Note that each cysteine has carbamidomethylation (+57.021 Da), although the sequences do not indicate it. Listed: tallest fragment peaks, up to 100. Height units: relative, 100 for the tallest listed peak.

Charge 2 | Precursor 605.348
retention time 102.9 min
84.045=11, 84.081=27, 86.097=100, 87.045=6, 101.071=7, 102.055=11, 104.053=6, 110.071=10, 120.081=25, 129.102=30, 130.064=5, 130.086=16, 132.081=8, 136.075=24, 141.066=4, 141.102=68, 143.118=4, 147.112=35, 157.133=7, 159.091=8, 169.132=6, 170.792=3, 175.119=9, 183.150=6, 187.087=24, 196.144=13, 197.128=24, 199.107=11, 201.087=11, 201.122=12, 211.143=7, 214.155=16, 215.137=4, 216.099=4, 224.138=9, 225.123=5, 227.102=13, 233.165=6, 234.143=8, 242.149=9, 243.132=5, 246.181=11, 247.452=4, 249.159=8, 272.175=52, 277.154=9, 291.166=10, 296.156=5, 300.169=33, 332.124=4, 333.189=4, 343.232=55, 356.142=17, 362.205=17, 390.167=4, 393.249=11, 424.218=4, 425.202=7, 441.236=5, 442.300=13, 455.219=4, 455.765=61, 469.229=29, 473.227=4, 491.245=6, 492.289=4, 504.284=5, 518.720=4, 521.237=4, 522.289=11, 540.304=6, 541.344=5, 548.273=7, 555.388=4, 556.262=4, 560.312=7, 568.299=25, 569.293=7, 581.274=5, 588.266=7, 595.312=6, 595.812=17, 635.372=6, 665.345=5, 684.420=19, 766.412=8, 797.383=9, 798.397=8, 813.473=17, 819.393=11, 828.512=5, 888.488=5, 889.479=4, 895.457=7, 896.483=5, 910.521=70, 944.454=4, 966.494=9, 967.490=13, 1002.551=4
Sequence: LWPEEIVPVK
Posterior probability: 99%
Mods: none
Elemental formula: C59H92N12O15
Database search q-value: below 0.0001
Species: Bacillus atrophaeus
Observed mass: 1208.681 Da
Assignments: 84.045 is imm(E-H2O); 84.081 is imm(K-NH3); 86.097 is imm(L/I); 102.055 is imm(E); 129.102 is y1-H2O; 130.086 is y1-NH3; 147.112 is y1; 159.091 is imm(W); 246.181 is y2; 272.175 is a2; 300.169 is b2; 343.232 is y3; 356.142 is int(PEE); 442.300 is y4; 455.765 is y8^2+; 469.229 is int(PEEI); 555.388 is y5; 568.299 is int(PEEIV); 665.345 is int(PEEIVP); 684.420 is y6; 813.473 is y7; 910.521 is y8

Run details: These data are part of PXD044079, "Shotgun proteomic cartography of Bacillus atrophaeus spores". Taxonomy: Bacillus atrophaeus ATCC 9372. Sample details: strain: ATCC 9372; material: spores; extract: SDS-PAGE single band, trypsin digest. Proteins were proteolysed with trypsin. MS used: Q Exactive HF.